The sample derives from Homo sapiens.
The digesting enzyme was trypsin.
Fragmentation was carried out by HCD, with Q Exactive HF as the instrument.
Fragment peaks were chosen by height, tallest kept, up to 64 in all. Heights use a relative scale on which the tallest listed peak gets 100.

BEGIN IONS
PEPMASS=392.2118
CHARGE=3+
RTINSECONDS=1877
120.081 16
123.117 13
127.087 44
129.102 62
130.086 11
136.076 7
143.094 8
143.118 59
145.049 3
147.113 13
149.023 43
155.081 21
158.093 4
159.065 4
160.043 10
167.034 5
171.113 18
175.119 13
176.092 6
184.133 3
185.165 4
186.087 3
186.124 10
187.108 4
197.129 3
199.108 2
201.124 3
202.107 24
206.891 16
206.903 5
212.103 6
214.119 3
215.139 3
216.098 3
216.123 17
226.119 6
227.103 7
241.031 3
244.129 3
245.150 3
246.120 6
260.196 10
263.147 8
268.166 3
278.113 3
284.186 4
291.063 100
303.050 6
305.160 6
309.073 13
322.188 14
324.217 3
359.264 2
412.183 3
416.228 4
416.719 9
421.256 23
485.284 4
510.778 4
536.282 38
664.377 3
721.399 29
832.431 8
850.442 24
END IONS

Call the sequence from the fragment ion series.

In neutral form, the 3+ precursor at m/z 392.2118 has a mass of 1173.614 Da.

Reading the y ions from the C-terminus, with water plus a proton (19.018) as the start:
y1 175.119: +156.101 = R
y2 322.188: +147.069 = F
y3 421.256: +99.068 = V
y4 536.282: +115.026 = D
y5 664.377: +128.095 = K
y6 721.399: +57.022 = G
y7 850.442: +129.043 = E
Taking the last y ion from MH+ leaves 324.18 = a gap, left open

In the b series, reading runs from the N-terminus and begins at a proton (1.007):
b2 155.081: +154.074 = a gap, perhaps G + P
b3 212.103: +57.022 = G

Across the two ladders, b 212.103 to the complement of y 850.442: 113.08 = L/I

Reading, N- to C-terminus: [154.074 Da]GLEGKDVFR (unresolved stretches are given as masses). Leu and Ile weigh the same, so both are written L.

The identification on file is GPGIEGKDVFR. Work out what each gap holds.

154.074 Da is GP, whose residues add up to 154.074.
The whole peptide comes to 1173.614 Da, against 1173.614 measured.

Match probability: 99%
Interpreted peaks: 175.119 (y1) | 322.188 (y2) | 421.256 (y3) | 536.282 (y4) | 664.377 (y5) | 721.399 (y6) | 850.442 (y7) | 510.778 (y9(2+)) | 155.081 (b2) | 212.103 (b3) | 158.093 (y1-17) | 305.160 (y2-17) | 832.431 (y7-18) | 416.719 (y7-18(2+)) | 127.087 (a2) | 268.166 (PGI internal) | 120.081 (imm. F)